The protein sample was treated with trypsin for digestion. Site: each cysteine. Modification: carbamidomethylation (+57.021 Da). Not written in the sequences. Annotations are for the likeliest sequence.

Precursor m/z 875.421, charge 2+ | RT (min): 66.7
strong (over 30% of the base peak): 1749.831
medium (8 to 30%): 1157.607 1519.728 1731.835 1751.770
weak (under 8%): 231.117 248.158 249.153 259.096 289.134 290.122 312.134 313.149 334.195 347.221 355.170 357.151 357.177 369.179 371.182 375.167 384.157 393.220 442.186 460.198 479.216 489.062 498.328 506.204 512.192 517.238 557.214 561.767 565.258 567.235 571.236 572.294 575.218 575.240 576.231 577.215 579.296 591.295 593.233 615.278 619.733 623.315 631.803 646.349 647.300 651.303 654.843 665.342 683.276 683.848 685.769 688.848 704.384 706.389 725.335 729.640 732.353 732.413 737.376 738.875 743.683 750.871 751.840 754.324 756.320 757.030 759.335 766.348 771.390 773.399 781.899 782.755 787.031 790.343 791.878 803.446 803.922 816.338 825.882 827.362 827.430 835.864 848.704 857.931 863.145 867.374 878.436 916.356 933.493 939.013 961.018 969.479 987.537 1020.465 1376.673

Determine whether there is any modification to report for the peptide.
The answer is no.

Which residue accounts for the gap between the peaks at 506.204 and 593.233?
Difference 87.029, in line with serine (S) (residue mass 87.032).

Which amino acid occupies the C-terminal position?
Lysine [K].

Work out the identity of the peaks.
248.158,y2
347.221,y3
591.295,y5
704.384,y6
803.446,y7
1157.607,y10
579.296,y10++
1519.728,y14
825.882,y15++
231.117,b2
375.167,b4
506.204,b5
593.233,b6
751.840,y14-NH3++
357.151,b4-H2O
575.240,b6-H2O
1749.831,precursor

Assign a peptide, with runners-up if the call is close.
VMGSMSPQEVIDEVTK
ID confidence: 99%
Other candidates: -

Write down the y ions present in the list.
y2, y3, y5, y6, y7, y10, y14 and y15.

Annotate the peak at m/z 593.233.
You are looking at b6 at m/z 593.233, which corresponds to the first 6 residues (VMGSMS), charge 1+.

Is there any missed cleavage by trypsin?
No, none.

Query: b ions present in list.
b2, b4, b5 and b6.